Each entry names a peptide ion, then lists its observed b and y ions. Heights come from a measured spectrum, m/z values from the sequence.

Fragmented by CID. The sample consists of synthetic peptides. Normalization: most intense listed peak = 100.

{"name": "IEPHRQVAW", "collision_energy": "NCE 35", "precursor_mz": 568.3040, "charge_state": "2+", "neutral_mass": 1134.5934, "ions": [[1022.517, 1, "y8"], [931.511, 2, "b8"], [893.474, 11, "y7"], [860.474, 4, "b7"], [796.421, 1, "y6"], [761.405, 1, "b6"], [659.362, 2, "y5"], [633.347, 1, "b5"], [511.762, 1, "y8^2"], [503.261, 3, "y4"], [477.246, 1, "b4"], [466.259, 23, "b8^2"], [447.241, 100, "y7^2"], [430.741, 5, "b7^2"], [398.714, 1, "y6^2"], [381.206, 1, "b6^2"], [375.203, 1, "y3"], [340.187, 1, "b3"], [330.185, 1, "y5^2"], [317.177, 1, "b5^2"], [276.134, 3, "y2"], [243.134, 3, "b2"], [239.126, 1, "b4^2"], [205.097, 2, "y1"]]}

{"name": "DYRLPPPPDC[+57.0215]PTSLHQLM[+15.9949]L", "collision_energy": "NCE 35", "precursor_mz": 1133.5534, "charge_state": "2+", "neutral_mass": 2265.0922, "ions": [[1076.040, 100, "y18^2"], [1068.006, 54, "b18^2"], [1055.555, 7, "y9"], [1051.521, 37, "b9"], [994.508, 44, "y17^2"], [994.488, 44, "b17^2"], [958.503, 2, "y8"], [937.946, 24, "b16^2"], [936.494, 8, "b8"], [916.458, 1, "y16^2"], [873.917, 7, "b15^2"], [859.916, 3, "y15^2"], [857.455, 3, "y7"], [839.441, 5, "b7"], [811.389, 2, "y14^2"], [805.388, 2, "b14^2"], [770.423, 3, "y6"], [762.863, 2, "y13^2"], [742.388, 4, "b6"], [714.336, 1, "y12^2"], [705.330, 1, "b12^2"], [657.339, 7, "y5"], [645.336, 4, "b5"], [608.297, 1, "y10^2"], [606.279, 1, "b10^2"], [548.283, 14, "b4"], [528.281, 1, "y9^2"], [526.264, 6, "b9^2"], [520.280, 4, "y4"], [435.199, 6, "b3"], [392.221, 1, "y3"]]}

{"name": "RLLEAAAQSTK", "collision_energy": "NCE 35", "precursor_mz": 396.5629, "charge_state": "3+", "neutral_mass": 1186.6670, "ions": [[853.489, 1, "b8"], [805.405, 1, "y8"], [725.430, 2, "b7"], [676.362, 10, "y7"], [654.393, 27, "b6"], [605.325, 31, "y6"], [583.356, 72, "b5"], [534.288, 100, "y5"], [521.288, 14, "b10^2"], [516.290, 5, "y10^2"], [512.319, 57, "b4"], [470.764, 12, "b9^2"], [463.251, 58, "y4"], [459.748, 1, "y9^2"], [427.248, 16, "b8^2"], [403.206, 2, "y8^2"], [383.277, 12, "b3"], [363.219, 71, "b7^2"], [338.685, 35, "y7^2"], [335.193, 19, "y3"], [327.700, 88, "b6^2"], [303.166, 54, "y6^2"], [292.182, 28, "b5^2"], [270.192, 5, "b2"], [267.648, 25, "y5^2"], [256.663, 8, "b4^2"], [248.160, 5, "y2"], [232.129, 4, "y4^2"], [192.142, 1, "b3^2"], [168.100, 1, "y3^2"], [147.113, 6, "y1"]]}

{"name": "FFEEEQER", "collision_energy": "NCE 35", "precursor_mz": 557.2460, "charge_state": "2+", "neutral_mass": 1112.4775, "ions": [[966.416, 5, "y7"], [939.373, 3, "b7"], [819.348, 100, "y6"], [810.330, 2, "b6"], [690.305, 35, "y5"], [682.272, 3, "b5"], [561.263, 1, "y4"], [483.712, 9, "y7^2"], [432.220, 11, "y3"], [424.187, 10, "b3"], [410.178, 2, "y6^2"], [304.162, 5, "y2"], [295.144, 31, "b2"], [281.135, 1, "y4^2"], [175.119, 5, "y1"]]}

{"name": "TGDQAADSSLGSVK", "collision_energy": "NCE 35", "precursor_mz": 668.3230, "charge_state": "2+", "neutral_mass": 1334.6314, "ions": [[1234.591, 1, "y13"], [1189.533, 3, "b13"], [1177.570, 2, "y12"], [1090.465, 2, "b12"], [1062.543, 7, "y11"], [1003.433, 4, "b11"], [946.411, 4, "b10"], [934.484, 55, "y10"], [863.447, 100, "y9"], [833.327, 2, "b9"], [792.410, 63, "y8"], [746.295, 3, "b8"], [677.383, 29, "y7"], [659.263, 36, "b7"], [617.799, 3, "y13^2"], [590.351, 13, "y6"], [589.288, 5, "y12^2"], [544.236, 10, "b6"], [531.775, 5, "y11^2"], [503.319, 8, "y5"], [473.199, 17, "b5"], [467.746, 1, "y10^2"], [432.227, 1, "y9^2"], [402.162, 10, "b4"], [396.709, 1, "y8^2"], [390.235, 13, "y4"], [339.195, 1, "y7^2"], [333.213, 6, "y3"], [274.103, 10, "b3"], [246.181, 2, "y2"]]}

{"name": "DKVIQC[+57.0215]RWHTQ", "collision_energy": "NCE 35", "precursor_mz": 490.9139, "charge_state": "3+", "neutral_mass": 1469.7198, "ions": [[1128.537, 1, "y8"], [1086.551, 1, "b8"], [1015.453, 1, "y7"], [900.472, 1, "b7"], [887.394, 1, "y6"], [744.371, 1, "b6"], [727.363, 1, "y5"], [678.354, 1, "y10^2"], [662.833, 22, "b10^2"], [614.306, 100, "y9^2"], [612.309, 44, "b9^2"], [584.340, 1, "b5"], [571.262, 2, "y4"], [564.772, 55, "y8^2"], [543.779, 1, "b8^2"], [508.230, 7, "y7^2"], [456.282, 8, "b4"], [450.740, 2, "b7^2"], [444.201, 2, "y6^2"], [385.183, 2, "y3"], [372.689, 1, "b6^2"], [364.185, 1, "y5^2"], [343.198, 14, "b3"], [292.674, 1, "b5^2"], [248.124, 13, "y2"], [244.129, 12, "b2"], [193.095, 1, "y3^2"], [147.076, 4, "y1"]]}

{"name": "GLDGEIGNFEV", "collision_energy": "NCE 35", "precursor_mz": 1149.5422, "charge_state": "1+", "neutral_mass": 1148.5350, "ions": [[1092.521, 1, "y10"], [1032.463, 100, "b10"], [979.437, 20, "y9"], [903.421, 90, "b9"], [864.410, 10, "y8"], [807.388, 2, "y7"], [756.352, 17, "b8"], [678.346, 43, "y6"], [642.309, 6, "b7"], [585.288, 27, "b6"], [565.262, 10, "y5"], [508.240, 2, "y4"], [472.204, 8, "b5"], [394.197, 3, "y3"], [343.161, 1, "b4"]]}

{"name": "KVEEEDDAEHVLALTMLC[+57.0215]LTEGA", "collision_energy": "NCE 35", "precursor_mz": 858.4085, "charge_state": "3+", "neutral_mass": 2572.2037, "ions": [[1578.765, 1, "b14"], [1528.786, 1, "y14"], [1465.681, 1, "b13"], [1391.727, 1, "y13"], [1292.659, 1, "y12"], [1281.559, 1, "b11"], [1214.075, 7, "b21^2"], [1182.491, 1, "b10"], [1179.575, 5, "y11"], [1173.527, 1, "y21^2"], [1149.553, 41, "b20^2"], [1108.538, 4, "y10"], [1099.029, 55, "b19^2"], [1045.432, 2, "b9"], [1042.487, 33, "b18^2"], [995.454, 27, "y9"], [962.472, 66, "b17^2"], [922.450, 1, "y17^2"], [916.389, 1, "b8"], [905.930, 20, "b16^2"], [894.406, 5, "y8"], [864.937, 1, "y16^2"], [845.352, 2, "b7"], [840.410, 35, "b15^2"], [829.418, 9, "y15^2"], [789.886, 100, "b14^2"], [763.365, 10, "y7"], [733.344, 31, "b13^2"], [730.325, 3, "b6"], [697.825, 17, "b12^2"], [650.281, 14, "y6"], [641.283, 9, "b11^2"], [615.298, 1, "b5"], [591.749, 2, "b10^2"], [523.220, 1, "b9^2"], [490.251, 3, "y5"], [486.256, 2, "b4"], [377.167, 5, "y4"], [357.213, 4, "b3"], [276.119, 1, "y3"]]}

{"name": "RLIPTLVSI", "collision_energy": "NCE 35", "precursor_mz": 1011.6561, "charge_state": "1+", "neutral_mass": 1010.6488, "ions": [[880.561, 100, "b8"], [855.555, 3, "y8"], [793.529, 59, "b7"], [742.471, 14, "y7"], [694.461, 23, "b6"], [629.387, 29, "y6"], [581.377, 15, "b5"], [532.334, 1, "y5"], [480.329, 4, "b4"], [431.286, 1, "y4"], [383.277, 40, "b3"], [318.202, 1, "y3"]]}

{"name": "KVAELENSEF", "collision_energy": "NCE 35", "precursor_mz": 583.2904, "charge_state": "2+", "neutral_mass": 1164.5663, "ions": [[1037.479, 2, "y9"], [1000.495, 100, "b9"], [938.410, 5, "y8"], [871.452, 21, "b8"], [867.373, 9, "y7"], [784.420, 18, "b7"], [738.330, 17, "y6"], [670.377, 31, "b6"], [625.246, 16, "y5"], [541.334, 32, "b5"], [500.751, 60, "b9^2"], [496.204, 16, "y4"], [436.230, 4, "b8^2"], [428.250, 24, "b4"], [392.714, 3, "b7^2"], [382.161, 7, "y3"], [299.208, 5, "b3"], [295.129, 6, "y2"], [271.171, 1, "b5^2"], [228.171, 2, "b2"], [166.086, 9, "y1"]]}